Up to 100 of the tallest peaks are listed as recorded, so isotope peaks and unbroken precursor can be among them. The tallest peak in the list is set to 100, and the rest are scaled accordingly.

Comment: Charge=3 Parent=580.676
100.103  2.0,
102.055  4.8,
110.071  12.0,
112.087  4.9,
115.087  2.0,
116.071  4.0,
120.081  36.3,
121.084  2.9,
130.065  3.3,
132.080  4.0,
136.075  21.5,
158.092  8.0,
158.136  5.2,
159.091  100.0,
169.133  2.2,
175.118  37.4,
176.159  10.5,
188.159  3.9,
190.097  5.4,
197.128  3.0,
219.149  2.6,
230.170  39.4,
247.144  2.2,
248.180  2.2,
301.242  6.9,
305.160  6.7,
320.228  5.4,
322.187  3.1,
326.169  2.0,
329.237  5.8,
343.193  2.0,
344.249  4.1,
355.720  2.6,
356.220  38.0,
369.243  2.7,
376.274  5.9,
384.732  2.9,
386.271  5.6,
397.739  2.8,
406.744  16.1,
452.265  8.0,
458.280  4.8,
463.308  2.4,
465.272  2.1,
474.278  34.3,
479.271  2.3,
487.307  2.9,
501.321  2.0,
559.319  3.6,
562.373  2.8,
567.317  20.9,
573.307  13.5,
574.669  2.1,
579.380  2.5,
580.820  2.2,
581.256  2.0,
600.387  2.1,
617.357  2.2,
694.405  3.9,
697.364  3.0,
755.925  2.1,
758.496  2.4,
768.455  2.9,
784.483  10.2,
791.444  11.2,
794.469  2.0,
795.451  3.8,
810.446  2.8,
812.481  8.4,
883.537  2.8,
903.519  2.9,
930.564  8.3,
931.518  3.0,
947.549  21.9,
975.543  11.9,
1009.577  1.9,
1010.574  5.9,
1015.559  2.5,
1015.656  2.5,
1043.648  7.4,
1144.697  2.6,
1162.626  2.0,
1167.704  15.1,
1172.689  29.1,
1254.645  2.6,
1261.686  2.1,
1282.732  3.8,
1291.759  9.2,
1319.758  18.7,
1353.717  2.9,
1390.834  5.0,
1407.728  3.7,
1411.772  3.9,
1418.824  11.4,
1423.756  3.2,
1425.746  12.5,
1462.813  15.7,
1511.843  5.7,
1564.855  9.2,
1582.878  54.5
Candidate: (tmt)-VEDK(tmt)LEFVFR, secure, 99%
Formula: C76[13C]8H132N16[15N]2O21 | Monoisotopic mass: 1739.0024 Da | Intensity explained: 34% | Bond coverage: 9 of 9 | Protein match: Diacylglycerol kinase (NEMVEDRAFT_v1g184530, A7S1H8) | Location: 91-100 | Protein's organism: Nematostella vectensis | Residues whose order the peaks leave open: none
Matched peaks: 102.06 = Imm-E, 112.09 = Imm-R-NH3, 120.08 = Imm-F, 121.08 = Imm-F+i, 158.09 = y1-NH3, 175.12 = y1, 230.17 = cleaved tag, 301.24 = a1, 305.16 = y2-NH3, 322.19 = y2, 329.24 = b1, 458.28 = b2, 573.31 = b3, 574.67 = p-H2O(3+), 600.39 = int. K(tmt)LE, 697.36 = y5, 810.45 = y6, 930.56 = b4, 1015.66 = a5, 1043.65 = b5, 1144.70 = a6, 1167.70 = y7, 1172.69 = b6, 1282.73 = y8, 1291.76 = a7, 1319.76 = b7, 1390.83 = a8, 1411.77 = y9, 1418.82 = b8

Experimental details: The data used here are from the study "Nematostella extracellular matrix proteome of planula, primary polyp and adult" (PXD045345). Source organism: Nematostella vectensis. Experimental condition: material: decellularized mesoglea (extracellular matrix). Protein cleavage by trypsin. Mass spectrometer used: Q Exactive.